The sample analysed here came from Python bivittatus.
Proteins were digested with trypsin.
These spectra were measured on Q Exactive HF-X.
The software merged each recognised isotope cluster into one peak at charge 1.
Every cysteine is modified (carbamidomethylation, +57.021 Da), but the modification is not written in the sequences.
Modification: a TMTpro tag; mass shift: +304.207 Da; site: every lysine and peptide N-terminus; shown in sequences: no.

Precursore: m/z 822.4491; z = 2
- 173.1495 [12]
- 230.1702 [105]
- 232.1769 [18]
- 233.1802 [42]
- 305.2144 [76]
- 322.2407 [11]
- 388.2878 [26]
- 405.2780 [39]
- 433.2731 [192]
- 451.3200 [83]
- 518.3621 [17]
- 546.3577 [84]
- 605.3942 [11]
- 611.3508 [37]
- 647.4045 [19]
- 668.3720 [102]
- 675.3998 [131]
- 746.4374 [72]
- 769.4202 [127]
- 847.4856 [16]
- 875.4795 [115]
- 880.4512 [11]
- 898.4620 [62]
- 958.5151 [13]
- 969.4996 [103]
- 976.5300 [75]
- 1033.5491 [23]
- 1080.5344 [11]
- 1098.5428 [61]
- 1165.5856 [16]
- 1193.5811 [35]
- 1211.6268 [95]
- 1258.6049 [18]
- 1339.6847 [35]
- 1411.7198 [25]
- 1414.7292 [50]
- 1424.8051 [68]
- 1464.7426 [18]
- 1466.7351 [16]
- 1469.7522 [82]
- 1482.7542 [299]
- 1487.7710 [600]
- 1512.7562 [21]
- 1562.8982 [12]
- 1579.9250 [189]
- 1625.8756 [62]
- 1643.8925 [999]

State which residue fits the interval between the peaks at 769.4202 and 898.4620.
The interval measures 129.0418 and matches glutamate (E), residue mass 129.0426.

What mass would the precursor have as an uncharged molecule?
1642.884 Da, which is the difference m/z − 1.00728 multiplied by 2.

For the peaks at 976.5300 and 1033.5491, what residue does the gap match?
Peak-to-peak difference 57.0191; matches glycine (G), residue mass 57.0215.

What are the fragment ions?
451.3200,y1
611.3508,y2
668.3720,y3
769.4202,y4
898.4620,y5
969.4996,y6
1098.5428,y7
1211.6268,y8
433.2731,b1
546.3577,b2
675.3998,b3
746.4374,b4
875.4795,b5
976.5300,b6
1033.5491,b7
1193.5811,b8
880.4512,y5-H2O
1080.5344,y7-H2O
958.5151,b6-H2O
405.2780,a1
518.3621,a2
647.4045,a3
847.4856,a5
1165.5856,a8
1643.8925,precursor
305.2144,cleaved tag

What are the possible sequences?
QLEAETGCK
Confidence: firm, 99%